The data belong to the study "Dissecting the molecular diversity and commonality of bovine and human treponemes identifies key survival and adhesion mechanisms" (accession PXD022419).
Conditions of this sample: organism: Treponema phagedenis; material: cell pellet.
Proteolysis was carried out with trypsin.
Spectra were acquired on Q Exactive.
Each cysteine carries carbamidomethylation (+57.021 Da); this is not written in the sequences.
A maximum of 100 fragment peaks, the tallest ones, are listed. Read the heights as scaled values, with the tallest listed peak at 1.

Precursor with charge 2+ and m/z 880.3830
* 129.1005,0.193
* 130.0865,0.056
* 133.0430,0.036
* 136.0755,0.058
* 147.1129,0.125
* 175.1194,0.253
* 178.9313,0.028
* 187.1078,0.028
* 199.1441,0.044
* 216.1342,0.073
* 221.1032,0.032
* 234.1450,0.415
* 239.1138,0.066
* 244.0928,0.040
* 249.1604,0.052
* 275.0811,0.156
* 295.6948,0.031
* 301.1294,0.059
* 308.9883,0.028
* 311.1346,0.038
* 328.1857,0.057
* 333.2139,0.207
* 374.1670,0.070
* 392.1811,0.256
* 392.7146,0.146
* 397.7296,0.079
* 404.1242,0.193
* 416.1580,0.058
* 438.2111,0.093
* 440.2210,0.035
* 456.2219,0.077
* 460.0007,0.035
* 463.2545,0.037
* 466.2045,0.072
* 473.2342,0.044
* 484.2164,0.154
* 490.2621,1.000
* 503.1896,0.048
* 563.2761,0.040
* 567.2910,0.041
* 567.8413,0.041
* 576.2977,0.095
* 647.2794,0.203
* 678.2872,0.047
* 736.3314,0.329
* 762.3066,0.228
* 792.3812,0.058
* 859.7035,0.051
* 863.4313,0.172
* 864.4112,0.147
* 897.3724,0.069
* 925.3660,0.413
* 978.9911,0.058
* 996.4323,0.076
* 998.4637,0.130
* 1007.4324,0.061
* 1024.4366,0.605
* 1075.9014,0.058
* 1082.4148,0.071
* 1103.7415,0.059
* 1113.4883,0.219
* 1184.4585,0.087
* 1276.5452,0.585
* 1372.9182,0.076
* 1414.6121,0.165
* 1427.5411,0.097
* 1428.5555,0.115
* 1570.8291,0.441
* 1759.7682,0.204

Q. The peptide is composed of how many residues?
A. 15 amino acid residues.

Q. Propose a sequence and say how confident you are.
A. GSTTHYDYVCNEVSK
Est. probability: 99%
Close rivals: none

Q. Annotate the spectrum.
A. 1024.4366 -> b_9 | 1276.5452 -> y_10 | 234.1450 -> y_2 | 925.3660 -> b_8 | 736.3314 -> y_6 | 762.3066 -> b_7 | 1113.4883 -> y_9 | 333.2139 -> y_3 | 1759.7682 -> p | 647.2794 -> b_6 | 129.1005 -> y_1-H2O | 404.1242 -> int CNE | 275.0811 -> int CN | 484.2164 -> b_5 | 998.4637 -> y_8 | 147.1129 -> y_1 | 1428.5555 -> b_12 13C | 1427.5411 -> b_12 | 576.2977 -> y_5 | 1184.4585 -> b_10 | 456.2219 -> a_5 | 216.1342 -> y_2-H2O | 466.2045 -> b_5-H2O | 897.3724 -> a_8 | 239.1138 -> int TH | 301.1294 -> int HY | 136.0755 -> imm(Y) | 416.1580 -> int HYD | 130.0865 -> y_1-NH3 | 503.1896 -> int VCNE | 244.0928 -> int NE | 133.0430 -> imm(C(cam)) | 221.1032 -> int TH-H2O | 187.1078 -> int VS

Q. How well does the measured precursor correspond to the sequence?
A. Since the calculated m/z is 880.3832, the error works out to -0.3 ppm.

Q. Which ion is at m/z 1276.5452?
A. The peak at m/z 1276.5452 is assigned to y_10, which represents the last 10 residues (YDYVCNEVSK), charge 1+.